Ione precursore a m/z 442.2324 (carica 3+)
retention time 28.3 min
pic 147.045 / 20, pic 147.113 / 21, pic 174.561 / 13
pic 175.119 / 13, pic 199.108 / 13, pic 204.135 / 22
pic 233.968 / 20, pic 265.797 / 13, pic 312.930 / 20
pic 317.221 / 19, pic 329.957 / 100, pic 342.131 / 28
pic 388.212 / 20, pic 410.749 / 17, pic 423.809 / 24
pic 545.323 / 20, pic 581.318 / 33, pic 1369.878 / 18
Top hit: YPEDFKLDIGK
ID confidence: almost certain
Modifications: none; Molecular formula: C62H93N13O19; Calculated monoisotopic mass: 1323.6711 Da; Precursor mass error: +3.2 ppm; Cleavages seen: 6 of 10; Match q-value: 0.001; Precursor neutral mass: 1323.675 Da
Peak annotations:
147.113	y1
204.135	y2
317.221	y3
342.131	internal PED
410.749	y7^2
545.323	y5
581.318	y10^2

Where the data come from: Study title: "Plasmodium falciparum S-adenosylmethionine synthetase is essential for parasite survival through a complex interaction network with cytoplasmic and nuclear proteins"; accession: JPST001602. Sample conditions: organism: Plasmodium falciparum; strain: NF54; extract: streptavidin pull-down of biotinylated proteins; method: nanoLC-MS/MS Orbitrap Exploris 480 DDA positive mode. Digestion protease: trypsin. Which fragmentation method? HCD.